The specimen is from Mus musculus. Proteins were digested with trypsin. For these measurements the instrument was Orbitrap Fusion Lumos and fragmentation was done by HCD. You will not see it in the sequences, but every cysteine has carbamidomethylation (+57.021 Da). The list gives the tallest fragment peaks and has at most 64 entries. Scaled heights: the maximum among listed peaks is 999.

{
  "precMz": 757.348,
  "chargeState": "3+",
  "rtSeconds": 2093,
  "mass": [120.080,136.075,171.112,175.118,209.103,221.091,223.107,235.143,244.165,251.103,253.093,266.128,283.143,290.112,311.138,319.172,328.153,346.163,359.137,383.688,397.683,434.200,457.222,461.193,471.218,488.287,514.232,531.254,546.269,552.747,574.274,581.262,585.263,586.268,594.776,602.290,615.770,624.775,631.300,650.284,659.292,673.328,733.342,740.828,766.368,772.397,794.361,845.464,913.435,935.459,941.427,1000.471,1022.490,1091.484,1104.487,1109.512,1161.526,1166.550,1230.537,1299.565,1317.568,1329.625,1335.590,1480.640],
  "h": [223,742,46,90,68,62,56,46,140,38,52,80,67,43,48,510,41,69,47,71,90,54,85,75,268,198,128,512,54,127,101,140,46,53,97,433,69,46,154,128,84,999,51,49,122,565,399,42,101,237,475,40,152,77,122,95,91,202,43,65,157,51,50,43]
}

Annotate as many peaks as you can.
immonium F = 120.080, immonium Y = 136.075, int. LG = 171.112, y1 = 175.118, b2 = 209.103, int. GY = 221.091, int. SY-CO = 223.107, int. SY = 251.103, int. HD = 253.093, y5(2+) = 266.128, int. YF-CO = 283.143, int. YF = 311.138, y3 = 319.172, b3-H2O = 328.153, b3 = 346.163, b7(2+) = 397.683, y4 = 434.200, b4 = 461.193, b8(2+) = 471.218, y5-NH3 = 514.232, y5 = 531.254, y11-H2O(2+) = 546.269, b9(2+) = 552.747, b5 = 574.274, b10(2+) = 581.262, y6-NH3 = 585.263, y6 = 602.290, b11-H2O(2+) = 615.770, b11(2+) = 624.775, b6 = 631.300, b12-H2O(2+) = 659.292, y7 = 673.328, b13-H2O(2+) = 740.828, a7 = 766.368, y8 = 772.397, b7 = 794.361, a8 = 913.435, y9 = 935.459, b8 = 941.427, y10 = 1022.490, y20-NH3(2+) = 1091.484, b9 = 1104.487, y11 = 1109.512, b10 = 1161.526, y12 = 1166.550, b11-H2O = 1230.537, b12-H2O = 1317.568, y13 = 1329.625, b12 = 1335.590, b13-H2O = 1480.640

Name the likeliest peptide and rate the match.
{"AHHDLGYFYGSSYVAAPDGSR": "almost certain, 99%"}

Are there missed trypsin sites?
No, none.

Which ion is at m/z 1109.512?
The peak at m/z 1109.512 is the ion y11, which here means the last 11 residues (SSYVAAPDGSR), charge 1+.